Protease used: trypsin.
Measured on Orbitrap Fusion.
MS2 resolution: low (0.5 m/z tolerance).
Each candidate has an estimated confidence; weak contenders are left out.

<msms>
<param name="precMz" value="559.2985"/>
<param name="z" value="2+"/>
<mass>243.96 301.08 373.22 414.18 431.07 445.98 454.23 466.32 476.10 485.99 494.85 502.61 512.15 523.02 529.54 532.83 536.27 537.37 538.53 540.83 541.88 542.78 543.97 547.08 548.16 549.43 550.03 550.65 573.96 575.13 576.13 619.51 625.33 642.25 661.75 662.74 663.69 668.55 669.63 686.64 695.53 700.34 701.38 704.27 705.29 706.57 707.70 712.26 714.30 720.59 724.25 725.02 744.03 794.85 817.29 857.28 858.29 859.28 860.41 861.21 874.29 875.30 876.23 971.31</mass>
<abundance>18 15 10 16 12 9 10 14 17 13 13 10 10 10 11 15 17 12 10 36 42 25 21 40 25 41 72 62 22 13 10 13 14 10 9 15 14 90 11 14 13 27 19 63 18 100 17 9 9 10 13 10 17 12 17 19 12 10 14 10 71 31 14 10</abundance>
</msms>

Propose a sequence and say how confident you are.
GWGLEVSELK
Conf.: secure, 99%
Other possibilities: n/a

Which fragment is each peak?
precursor-H2O++: 550.03
y8: 874.29
y6: 704.27
y8 13C: 875.30
y8-NH3: 857.28
y6 13C: 705.29
b2: 243.96
y7: 817.29
y4: 476.10
b4: 414.18
b3: 301.08
b9: 971.31
b6: 642.25

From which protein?
Aminotransferase class I/classII large domain-containing protein (KP509_02G073800, A0A8T2VFF9), residues 226 to 235.

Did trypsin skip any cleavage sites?
None were missed.